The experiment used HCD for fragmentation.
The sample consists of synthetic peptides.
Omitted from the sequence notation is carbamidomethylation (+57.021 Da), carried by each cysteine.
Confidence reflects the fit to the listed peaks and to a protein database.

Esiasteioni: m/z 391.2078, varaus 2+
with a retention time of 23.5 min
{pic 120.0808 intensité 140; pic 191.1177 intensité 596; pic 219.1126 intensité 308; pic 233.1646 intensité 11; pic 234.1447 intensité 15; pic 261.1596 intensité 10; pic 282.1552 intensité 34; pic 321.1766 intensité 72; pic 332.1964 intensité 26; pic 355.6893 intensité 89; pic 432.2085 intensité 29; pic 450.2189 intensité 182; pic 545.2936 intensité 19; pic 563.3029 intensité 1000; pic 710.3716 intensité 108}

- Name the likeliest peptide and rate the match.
  AFLESSK
Probability correct: 99%

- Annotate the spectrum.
  120.0808 → imm(F)
191.1177 → a2
219.1126 → b2
233.1646 → internal FL-CO
234.1447 → y2
261.1596 → internal FL
282.1552 → y5++
321.1766 → y3
332.1964 → b3
355.6893 → y6++
432.2085 → y4-H2O
450.2189 → y4
545.2936 → y5-H2O
563.3029 → y5
710.3716 → y6

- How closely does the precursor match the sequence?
  The theoretical value, m/z 391.2082, yields a relative error of -0.9 ppm.